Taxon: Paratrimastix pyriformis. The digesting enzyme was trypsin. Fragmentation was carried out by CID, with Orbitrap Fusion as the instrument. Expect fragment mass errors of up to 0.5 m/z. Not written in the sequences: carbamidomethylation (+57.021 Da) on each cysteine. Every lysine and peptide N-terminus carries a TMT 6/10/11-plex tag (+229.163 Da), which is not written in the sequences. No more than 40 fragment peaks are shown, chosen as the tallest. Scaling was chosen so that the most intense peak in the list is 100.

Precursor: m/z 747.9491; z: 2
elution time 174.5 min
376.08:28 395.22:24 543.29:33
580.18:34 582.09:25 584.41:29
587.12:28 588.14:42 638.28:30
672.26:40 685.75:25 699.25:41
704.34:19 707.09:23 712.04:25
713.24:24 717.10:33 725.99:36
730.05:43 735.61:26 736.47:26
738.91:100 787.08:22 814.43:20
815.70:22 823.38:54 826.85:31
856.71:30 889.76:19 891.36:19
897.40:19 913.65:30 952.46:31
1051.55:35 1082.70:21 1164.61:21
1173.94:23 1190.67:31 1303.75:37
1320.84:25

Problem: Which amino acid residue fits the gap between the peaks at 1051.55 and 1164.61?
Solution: Gap: 113.06 | Match: leucine or isoleucine (L/I) | Residue mass: 113.08

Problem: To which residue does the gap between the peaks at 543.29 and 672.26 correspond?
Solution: The residue mass of glutamate (E) is 129.04, which matches the gap of 128.97.

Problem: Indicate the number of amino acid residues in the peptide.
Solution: It contains 11 residues.

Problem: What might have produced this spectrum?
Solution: TLVEALGFLFR (confident, 99%)

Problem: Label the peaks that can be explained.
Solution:
ion	m/z
b3	543.29
y4	582.09
b4	672.26
precursor-H2O(2+)	738.91
y7	823.38
b6	856.71
b7	913.65
y8	952.46
y9	1051.55
y10	1164.61
b10	1320.84

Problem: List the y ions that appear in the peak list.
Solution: y4, y7, y8, y9 and y10.